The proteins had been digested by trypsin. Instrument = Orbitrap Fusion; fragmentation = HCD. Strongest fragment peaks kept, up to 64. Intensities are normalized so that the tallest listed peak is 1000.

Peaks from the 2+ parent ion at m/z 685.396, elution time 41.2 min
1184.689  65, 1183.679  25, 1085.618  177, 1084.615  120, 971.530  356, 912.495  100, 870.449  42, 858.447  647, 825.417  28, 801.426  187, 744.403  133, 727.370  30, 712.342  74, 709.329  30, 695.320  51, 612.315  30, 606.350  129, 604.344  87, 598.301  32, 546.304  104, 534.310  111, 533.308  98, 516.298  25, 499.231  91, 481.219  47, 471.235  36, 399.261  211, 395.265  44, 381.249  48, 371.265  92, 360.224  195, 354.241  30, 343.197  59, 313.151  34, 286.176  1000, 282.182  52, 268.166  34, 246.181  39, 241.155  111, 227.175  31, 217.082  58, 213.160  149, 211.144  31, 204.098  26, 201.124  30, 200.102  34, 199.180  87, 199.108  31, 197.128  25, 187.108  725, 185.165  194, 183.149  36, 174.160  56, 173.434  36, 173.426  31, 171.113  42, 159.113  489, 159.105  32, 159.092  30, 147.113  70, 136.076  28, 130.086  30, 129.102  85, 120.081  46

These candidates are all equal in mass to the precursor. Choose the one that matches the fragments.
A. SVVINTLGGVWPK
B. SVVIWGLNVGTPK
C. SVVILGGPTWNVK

Best fit: C
Match counts for b and y ions: 7 for A, 7 for B and 13 for C.

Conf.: almost certain
Peak identities: 129.102 -> y1-H2O, 130.086 -> y1-NH3, 147.113 -> y1, 159.092 -> W immonium, 159.113 -> a2, 171.113 -> int(LG), 185.165 -> int(VI-CO), 187.108 -> b2, 199.108 -> int(PT), 199.180 -> int(IL-CO), 213.160 -> int(VI), 227.175 -> int(IL), 246.181 -> y2, 268.166 -> b3-H2O, 286.176 -> b3, 313.151 -> int(GGPT), 343.197 -> y3-NH3, 360.224 -> y3, 371.265 -> a4, 381.249 -> b4-H2O, 399.261 -> b4, 499.231 -> int(PTWN), 546.304 -> y4, 598.301 -> int(PTWNV), 744.403 -> y6, 801.426 -> y7, 858.447 -> y8, 971.530 -> y9, 1084.615 -> y10, 1183.679 -> y11